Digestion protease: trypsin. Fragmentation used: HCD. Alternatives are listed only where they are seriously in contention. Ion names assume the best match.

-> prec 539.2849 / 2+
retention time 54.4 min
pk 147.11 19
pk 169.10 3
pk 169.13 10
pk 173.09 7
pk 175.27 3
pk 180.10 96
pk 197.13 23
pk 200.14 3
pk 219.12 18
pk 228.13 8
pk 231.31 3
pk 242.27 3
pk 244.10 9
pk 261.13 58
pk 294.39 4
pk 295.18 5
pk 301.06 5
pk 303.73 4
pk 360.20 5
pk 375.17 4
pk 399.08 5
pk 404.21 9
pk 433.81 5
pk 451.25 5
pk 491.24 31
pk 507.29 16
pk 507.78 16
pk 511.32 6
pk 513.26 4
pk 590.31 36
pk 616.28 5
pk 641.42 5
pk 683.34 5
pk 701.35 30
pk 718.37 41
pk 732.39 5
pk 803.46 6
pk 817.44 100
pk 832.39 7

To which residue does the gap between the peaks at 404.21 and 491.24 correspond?
The peaks are 87.03 apart, matching serine (S) with residue mass 87.03.

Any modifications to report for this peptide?
Yes (oxidation on M2).

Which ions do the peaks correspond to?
{"147.11": "y(1) +K", "404.21": "y(4) +GAE", "491.24": "y(5) +S", "590.31": "y(6) +V", "718.37": "y(7) +Q", "817.44": "y(8) +V", "261.13": "b(2) +LM(ox)", "360.20": "b(3) +V", "701.35": "y(7)-NH3", "197.13": "b(2)-CH4SO", "507.29": "p-CH4SO²⁺", "200.14": "internal-VQ-CO", "228.13": "internal-VQ", "375.17": "internal-M(ox)VQ", "507.78": "p-CH4SO²⁺ 13C"}

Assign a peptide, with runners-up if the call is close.
* LM(ox)VQVSGAEK: confident, 99%